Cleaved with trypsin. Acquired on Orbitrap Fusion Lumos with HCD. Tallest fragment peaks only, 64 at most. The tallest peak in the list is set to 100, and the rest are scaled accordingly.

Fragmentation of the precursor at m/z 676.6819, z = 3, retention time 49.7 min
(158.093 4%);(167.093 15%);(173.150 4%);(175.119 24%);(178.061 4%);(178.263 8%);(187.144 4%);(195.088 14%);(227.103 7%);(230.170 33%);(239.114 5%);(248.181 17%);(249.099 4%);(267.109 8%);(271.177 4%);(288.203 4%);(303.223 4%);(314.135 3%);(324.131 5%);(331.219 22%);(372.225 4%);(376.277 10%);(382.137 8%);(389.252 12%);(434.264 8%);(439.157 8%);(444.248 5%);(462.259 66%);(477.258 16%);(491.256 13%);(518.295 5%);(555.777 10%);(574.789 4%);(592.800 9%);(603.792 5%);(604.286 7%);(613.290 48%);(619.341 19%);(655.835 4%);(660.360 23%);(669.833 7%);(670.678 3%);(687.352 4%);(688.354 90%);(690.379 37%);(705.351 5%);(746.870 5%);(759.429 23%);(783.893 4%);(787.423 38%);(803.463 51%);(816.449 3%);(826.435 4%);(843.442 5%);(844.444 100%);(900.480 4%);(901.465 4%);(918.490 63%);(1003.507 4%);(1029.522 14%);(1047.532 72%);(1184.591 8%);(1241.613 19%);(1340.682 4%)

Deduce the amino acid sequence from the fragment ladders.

Precursor m/z 676.6819 at 3+ works out to 2027.024 Da neutral mass.

Take water plus a proton (19.018) as the start and read the y series from the C-terminus:
y1 175.119: +156.101 = R
y2 288.203: +113.084 = L/I
y3 389.252: +101.049 = T
y4 518.295: +129.043 = E
y5 619.341: +101.046 = T
y6 690.379: +71.038 = A
y7 803.463: +113.084 = L/I
y8 918.490: +115.027 = D
y9 1047.532: +129.042 = E
y10 1184.591: +137.059 = H
y11 1241.613: +57.022 = G
y12 1340.682: +99.069 = V
Spacing between the final y ion and MH+: 687.35 = a gap (residues unknown)

b series, read from the N-terminus, beginning at a proton (1.007):
b1 331.219: +330.212 = T with the terminal +229.16
b2 462.259: +131.040 = M
b4 688.354: +226.095 = possibly E + P
b5 787.423: +99.069 = V
b6 844.444: +57.021 = G

Reading, N- to C-terminus: [+229.1629]-TM{226.095}VGHEDLATETLR (unresolved stretches are given as masses). L stands for leucine or isoleucine, which have the same mass.

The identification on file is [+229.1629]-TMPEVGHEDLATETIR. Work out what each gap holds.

226.095 = PE (calculated 226.095)
Whole peptide: calculated 2027.020 Da, measured 2027.024.

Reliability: confident
Fragment ions: 158.093 -> y1-NH3, 167.093 -> internal GH-CO, 175.119 -> y1, 195.088 -> internal GH, 227.103 -> internal PE, 230.170 -> cleaved tag, 239.114 -> internal HE-CO, 249.099 -> internal HE-H2O, 267.109 -> internal HE, 271.177 -> y2-NH3, 288.203 -> y2, 303.223 -> a1, 324.131 -> internal GHE, 331.219 -> b1, 372.225 -> y3-NH3, 382.137 -> internal HED, 389.252 -> y3, 434.264 -> a2, 439.157 -> internal GHED, 444.248 -> b2-H2O, 462.259 -> b2, 491.256 -> b7^2, 518.295 -> y4, 555.777 -> b8^2, 592.800 -> y10^2, 604.286 -> b9-H2O^2, 613.290 -> b9^2, 619.341 -> y5, 660.360 -> a4, 669.833 -> b10^2, 670.678 -> p-H2O^3, 688.354 -> b4, 690.379 -> y6, 705.351 -> b11^2, 746.870 -> b12-H2O^2, 759.429 -> a5, 783.893 -> y14^2, 787.423 -> b5, 803.463 -> y7, 816.449 -> a6, 826.435 -> b6-H2O, 844.444 -> b6, 900.480 -> y8-H2O, 901.465 -> y8-NH3, 918.490 -> y8, 1029.522 -> y9-H2O, 1047.532 -> y9, 1184.591 -> y10, 1241.613 -> y11, 1340.682 -> y12